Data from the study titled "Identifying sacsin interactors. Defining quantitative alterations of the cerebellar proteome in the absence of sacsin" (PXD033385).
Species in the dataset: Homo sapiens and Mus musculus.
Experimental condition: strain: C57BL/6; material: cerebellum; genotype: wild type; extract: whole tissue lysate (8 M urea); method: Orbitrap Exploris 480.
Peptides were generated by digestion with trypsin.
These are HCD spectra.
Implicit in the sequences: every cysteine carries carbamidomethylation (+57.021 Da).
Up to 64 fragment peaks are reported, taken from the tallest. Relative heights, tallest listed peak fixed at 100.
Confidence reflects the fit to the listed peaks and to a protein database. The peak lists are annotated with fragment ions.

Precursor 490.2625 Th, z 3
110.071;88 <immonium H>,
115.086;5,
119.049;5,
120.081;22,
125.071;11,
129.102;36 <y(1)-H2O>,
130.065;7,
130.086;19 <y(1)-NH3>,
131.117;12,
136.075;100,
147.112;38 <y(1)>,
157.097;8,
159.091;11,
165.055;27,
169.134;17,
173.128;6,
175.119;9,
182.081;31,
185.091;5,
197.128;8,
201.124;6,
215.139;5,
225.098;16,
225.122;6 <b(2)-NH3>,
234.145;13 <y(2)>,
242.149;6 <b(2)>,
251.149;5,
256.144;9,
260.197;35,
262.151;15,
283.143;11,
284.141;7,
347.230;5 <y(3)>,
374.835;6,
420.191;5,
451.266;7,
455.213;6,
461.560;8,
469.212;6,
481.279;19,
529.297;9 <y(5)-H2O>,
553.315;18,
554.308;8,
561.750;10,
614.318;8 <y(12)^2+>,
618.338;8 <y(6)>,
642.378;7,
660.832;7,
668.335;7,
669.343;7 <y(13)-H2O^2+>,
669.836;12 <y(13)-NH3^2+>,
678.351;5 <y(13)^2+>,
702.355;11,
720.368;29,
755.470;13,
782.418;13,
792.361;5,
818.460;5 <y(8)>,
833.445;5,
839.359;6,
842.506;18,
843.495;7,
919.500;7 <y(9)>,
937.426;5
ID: LQNGHTSLAAELSK (99%)
Mods: none | Bond coverage: 8 of 13 | Protein match: E3 SUMO-protein ligase RanBP2 (Ranbp2, Q9ERU9) | Taxon: Mus musculus | Observed mass: 1467.766 Da